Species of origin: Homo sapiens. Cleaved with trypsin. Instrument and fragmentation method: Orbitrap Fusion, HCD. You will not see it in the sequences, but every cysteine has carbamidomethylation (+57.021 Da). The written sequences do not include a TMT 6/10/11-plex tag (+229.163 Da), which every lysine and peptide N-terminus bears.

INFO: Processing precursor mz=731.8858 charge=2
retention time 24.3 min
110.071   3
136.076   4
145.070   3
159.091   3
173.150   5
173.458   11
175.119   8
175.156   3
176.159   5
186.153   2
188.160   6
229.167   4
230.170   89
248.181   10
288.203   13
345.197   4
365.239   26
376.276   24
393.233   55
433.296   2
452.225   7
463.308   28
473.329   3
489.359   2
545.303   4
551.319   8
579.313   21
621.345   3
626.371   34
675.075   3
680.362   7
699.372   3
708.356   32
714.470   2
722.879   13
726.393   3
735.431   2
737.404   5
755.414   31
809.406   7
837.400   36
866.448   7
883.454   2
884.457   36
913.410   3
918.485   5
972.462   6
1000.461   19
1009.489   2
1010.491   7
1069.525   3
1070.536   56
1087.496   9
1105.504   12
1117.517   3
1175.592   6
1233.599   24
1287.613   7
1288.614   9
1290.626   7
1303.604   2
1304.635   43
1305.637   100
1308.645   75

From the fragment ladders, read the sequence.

With a charge of 2+, the precursor at m/z 731.8858 amounts to 1461.757 Da as a neutral molecule.

y fragments, read from the C-terminus, starting with one water and one proton (19.018):
y1 376.276: +357.258 = K(+229.16)
y2 463.308: +87.032 = S
y3 626.371: +163.063 = Y
y4 755.414: +129.043 = E
y5 884.457: +129.043 = E
y6 1070.536: +186.079 = W
The last y ion falls 392.23 short of MH+, which corresponds to Y with the terminal +229.16

Starting from a proton (1.007), the b series reads from the N-terminus:
b1 393.233: +392.226 = Y with the terminal +229.16
b2 579.313: +186.080 = W
b3 708.356: +129.043 = E
b4 837.400: +129.044 = E
b5 1000.461: +163.061 = Y
b6 1087.496: +87.035 = S
The whole peptide (MH+ - H2O) lies 357.26 above the last b ion, matching K(+229.16)

Record: peptide YWEEYSK, matched; mass 1461.755 Da, calculated.

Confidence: 99%
Peak labels: 136.076 (immonium Y), 159.091 (immonium W), 230.170 (intact tag), 365.239 (a1), 376.276 (y1), 393.233 (b1), 463.308 (y2), 551.319 (a2), 579.313 (b2), 626.371 (y3), 680.362 (a3), 708.356 (b3), 722.879 (parent-H2O++), 737.404 (y4-H2O), 755.414 (y4), 809.406 (a4), 837.400 (b4), 866.448 (y5-H2O), 884.457 (y5), 972.462 (a5), 1000.461 (b5), 1070.536 (y6), 1087.496 (b6)